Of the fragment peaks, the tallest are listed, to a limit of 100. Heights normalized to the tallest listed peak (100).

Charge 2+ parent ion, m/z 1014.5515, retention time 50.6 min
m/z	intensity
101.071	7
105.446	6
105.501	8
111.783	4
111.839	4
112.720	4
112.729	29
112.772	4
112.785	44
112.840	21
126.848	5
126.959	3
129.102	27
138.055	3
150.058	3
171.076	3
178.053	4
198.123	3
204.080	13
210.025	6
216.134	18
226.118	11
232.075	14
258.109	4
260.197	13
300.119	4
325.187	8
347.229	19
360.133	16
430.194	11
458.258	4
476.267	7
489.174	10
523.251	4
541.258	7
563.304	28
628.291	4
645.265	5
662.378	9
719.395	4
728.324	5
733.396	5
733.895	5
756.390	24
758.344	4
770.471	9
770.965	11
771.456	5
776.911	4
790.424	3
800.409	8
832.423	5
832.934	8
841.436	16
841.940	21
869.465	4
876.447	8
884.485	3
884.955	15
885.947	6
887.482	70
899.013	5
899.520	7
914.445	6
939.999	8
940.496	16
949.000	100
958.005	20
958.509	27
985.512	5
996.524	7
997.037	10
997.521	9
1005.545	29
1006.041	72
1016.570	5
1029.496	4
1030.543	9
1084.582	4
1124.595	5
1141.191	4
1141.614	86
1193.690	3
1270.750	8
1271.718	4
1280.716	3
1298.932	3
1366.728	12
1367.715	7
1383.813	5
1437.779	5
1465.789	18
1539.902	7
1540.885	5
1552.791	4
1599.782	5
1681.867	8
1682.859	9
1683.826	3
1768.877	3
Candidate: C(cam)AQEGVIRVKPQVSESKL
Probability correct: 0.99
Modifications: carbamidomethylation on C1
Monoisotopic mass: 2027.0834 Da
Share of listed intensity explained: 65%
Precursor neutral mass: 2027.088 Da
Peptide ends: one end was not made by the enzyme
Order taken from the database: C1-A2, G5-V6, V9-K10
Fragment matches:
* 949.00 = b17²⁺
* 1141.61 = b10
* 1006.04 = parent-NH3²⁺
* 887.48 = y8
* 1005.55 = parent-H2O²⁺
* 563.30 = y5
* 841.94 = b15²⁺+i
* 347.23 = y3
* 216.13 = internal-SK
* 1465.79 = b13
* 360.13 = b3
* 940.50 = b17-NH3²⁺
* 841.44 = b15²⁺
* 884.96 = b16²⁺
* 232.08 = b2
* 260.20 = y2
* 204.08 = a2
* 1366.73 = b12
* 226.12 = internal-PQ
* 489.17 = b4
* 662.38 = y6
* 1682.86 = b15+i
* 770.47 = y14²⁺
* 940.00 = b17-H2O²⁺
* 876.45 = b16-NH3²⁺
* 1270.75 = y11
* 832.93 = b15-NH3²⁺
* 325.19 = internal-PQV
* 1681.87 = b15
* 541.26 = internal-PQVSE
* 476.27 = y4
* 1539.90 = y14
* 899.52 = y16²⁺+i
* 101.07 = Q immonium
* 914.45 = b8
* 645.27 = b6
* 733.90 = b13²⁺+i
* 899.01 = y16²⁺
* 1124.60 = b10-NH3
* 1383.81 = y12
* 832.42 = b15-H2O²⁺
* 733.40 = b13²⁺
* 758.34 = b7
* 258.11 = internal-QE
* 869.47 = y8-H2O
* 776.91 = b14²⁺
* 458.26 = y4-H2O
* 628.29 = internal-PQVSES
* 198.12 = internal-PQ-CO
* 1768.88 = b16
* 790.42 = y7

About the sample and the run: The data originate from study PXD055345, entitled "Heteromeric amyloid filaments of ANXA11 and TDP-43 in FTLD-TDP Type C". The biological material was derived from Homo sapiens. Experimental condition: material: prefrontal cortex, sarkosyl-insoluble filament extract; clinical group: FTLD-TDP type C; extract: sarkosyl-insoluble, chymotrypsin digest; fraction: 3. The digesting enzyme was chymotrypsin. Note that the data were acquired on Q Exactive Plus with HCD fragmentation.